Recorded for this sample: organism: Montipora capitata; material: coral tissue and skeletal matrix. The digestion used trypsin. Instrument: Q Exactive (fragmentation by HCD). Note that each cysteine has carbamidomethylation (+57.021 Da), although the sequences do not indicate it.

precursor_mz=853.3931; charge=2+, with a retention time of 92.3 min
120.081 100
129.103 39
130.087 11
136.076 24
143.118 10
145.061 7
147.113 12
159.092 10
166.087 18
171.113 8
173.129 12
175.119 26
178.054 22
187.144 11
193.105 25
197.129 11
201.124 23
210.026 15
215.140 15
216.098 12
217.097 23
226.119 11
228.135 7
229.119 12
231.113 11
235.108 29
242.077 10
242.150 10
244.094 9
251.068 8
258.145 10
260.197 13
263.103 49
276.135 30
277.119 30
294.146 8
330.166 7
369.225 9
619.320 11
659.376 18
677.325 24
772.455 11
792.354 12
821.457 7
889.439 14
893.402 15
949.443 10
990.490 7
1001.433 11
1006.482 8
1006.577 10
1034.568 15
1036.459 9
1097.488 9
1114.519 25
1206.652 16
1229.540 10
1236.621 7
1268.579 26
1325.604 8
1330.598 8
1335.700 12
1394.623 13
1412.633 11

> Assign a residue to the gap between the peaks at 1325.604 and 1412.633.
Measured gap 87.029 versus residue mass 87.032: a match to serine (S).

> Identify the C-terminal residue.
Phenylalanine [F].

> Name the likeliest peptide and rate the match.
FDLTDIREYDGSQF [almost certain, 99%]

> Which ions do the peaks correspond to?
  166.087 y1+
  294.146 y2+
  1001.433 y8+
  1114.519 y9+
  1229.540 y10+
  1330.598 y11+
  263.103 b2+
  990.490 b8+
  1268.579 b10+
  1325.604 b11+
  1412.633 b12+
  276.135 y2-H2O+
  277.119 y2-NH3+
  1097.488 y9-NH3+
  1394.623 b12-H2O+
  235.108 a2+
  330.166 internal-DLT
  120.081 imm. F
  136.076 imm. Y

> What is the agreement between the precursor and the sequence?
Using the theoretical m/z of 853.3888, one obtains an error of +5.0 ppm.

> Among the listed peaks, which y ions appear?
y1, y2, y8, y9, y10 and y11.